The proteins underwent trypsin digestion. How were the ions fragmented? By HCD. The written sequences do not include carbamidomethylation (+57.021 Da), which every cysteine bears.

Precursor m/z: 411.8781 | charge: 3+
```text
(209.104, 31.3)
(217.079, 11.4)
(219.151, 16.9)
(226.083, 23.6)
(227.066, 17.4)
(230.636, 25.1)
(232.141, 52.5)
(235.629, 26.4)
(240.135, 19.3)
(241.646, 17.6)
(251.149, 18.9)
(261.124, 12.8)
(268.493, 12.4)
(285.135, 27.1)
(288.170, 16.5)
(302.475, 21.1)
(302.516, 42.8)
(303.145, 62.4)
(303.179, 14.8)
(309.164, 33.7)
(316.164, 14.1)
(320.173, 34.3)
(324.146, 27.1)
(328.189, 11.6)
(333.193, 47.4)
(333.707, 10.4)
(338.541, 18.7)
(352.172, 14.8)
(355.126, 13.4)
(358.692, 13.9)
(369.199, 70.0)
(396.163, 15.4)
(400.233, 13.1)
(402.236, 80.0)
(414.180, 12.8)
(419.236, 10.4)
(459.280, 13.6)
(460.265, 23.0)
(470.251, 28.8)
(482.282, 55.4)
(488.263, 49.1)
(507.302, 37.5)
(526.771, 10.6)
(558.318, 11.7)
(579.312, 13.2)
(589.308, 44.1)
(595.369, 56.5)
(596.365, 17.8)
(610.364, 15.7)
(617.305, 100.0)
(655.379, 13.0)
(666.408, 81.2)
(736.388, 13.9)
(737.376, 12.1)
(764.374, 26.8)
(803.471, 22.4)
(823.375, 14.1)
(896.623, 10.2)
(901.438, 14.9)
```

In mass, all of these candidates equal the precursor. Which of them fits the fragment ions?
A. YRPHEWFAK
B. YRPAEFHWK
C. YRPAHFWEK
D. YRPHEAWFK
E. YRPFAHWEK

B, peptide YRPAEFHWK.

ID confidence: firm
Identified fragments: y2+ = 333.193, y3+ = 470.251, y3++ = 235.629, y4++ = 309.164, b2+ = 320.173, b4+ = 488.263, b5+ = 617.305, b6+ = 764.374, b7+ = 901.438, y2-NH3+ = 316.164, y8-H2O++ = 526.771, b2-NH3+ = 303.145, a4+ = 460.265, a5+ = 589.308, int. EFH = 414.180
Apparently also in the isolation window: QDEEKPLHALLHGR, 4+, precursor 411.47. Ions: y2+ = 232.141, y3+ = 369.199, y4+ = 482.282, y5+ = 595.369, y6+ = 666.408, y7+ = 803.471